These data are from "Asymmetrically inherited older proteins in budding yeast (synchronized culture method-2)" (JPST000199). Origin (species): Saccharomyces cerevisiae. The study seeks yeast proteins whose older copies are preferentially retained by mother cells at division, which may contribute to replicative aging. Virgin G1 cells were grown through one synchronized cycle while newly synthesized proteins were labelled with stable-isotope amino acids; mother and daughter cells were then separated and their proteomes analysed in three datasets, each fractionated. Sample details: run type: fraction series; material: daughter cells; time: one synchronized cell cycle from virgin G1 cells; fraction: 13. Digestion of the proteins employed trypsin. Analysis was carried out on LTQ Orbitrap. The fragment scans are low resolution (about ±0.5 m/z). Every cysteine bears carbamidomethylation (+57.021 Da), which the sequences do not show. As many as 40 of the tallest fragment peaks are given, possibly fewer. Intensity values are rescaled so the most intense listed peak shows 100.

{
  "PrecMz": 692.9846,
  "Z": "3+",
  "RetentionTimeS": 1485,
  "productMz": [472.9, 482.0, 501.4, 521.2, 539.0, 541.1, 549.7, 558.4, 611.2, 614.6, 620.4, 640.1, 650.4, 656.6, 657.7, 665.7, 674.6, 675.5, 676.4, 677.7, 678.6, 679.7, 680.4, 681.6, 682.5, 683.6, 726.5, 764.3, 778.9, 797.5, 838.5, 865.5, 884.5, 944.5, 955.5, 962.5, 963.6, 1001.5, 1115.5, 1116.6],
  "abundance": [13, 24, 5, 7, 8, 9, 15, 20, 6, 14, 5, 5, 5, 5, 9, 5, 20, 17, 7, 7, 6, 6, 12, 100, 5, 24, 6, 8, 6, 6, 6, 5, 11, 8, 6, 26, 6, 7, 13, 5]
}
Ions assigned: 650.4 y6, 764.3 y7, 865.5 y8, 962.5 y9, 482.0 y9 2+, 539.0 y10 2+, 620.4 y11 2+, 838.5 b8, 1001.5 b9, 501.4 b9 2+, 1115.5 b10, 558.4 b10 2+, 657.7 b12 2+, 778.9 b14 2+, 472.9 y9-H2O 2+, 963.6 y9 isotope, 1116.6 b10 isotope
Top candidate: NTVHSNGQYNPTNETSGTR [good]
Mods: none; Molecular formula: C83H129N29O34; Precursor mass error: +3.0 ppm; Share of listed intensity explained: 36%; Protein match: Bud site selection protein 9 (BUD9, P53226); Species: Saccharomyces cerevisiae; Precursor neutral mass: 2075.932 Da; Residues whose order the peaks leave open: N1-Q8, T15-R19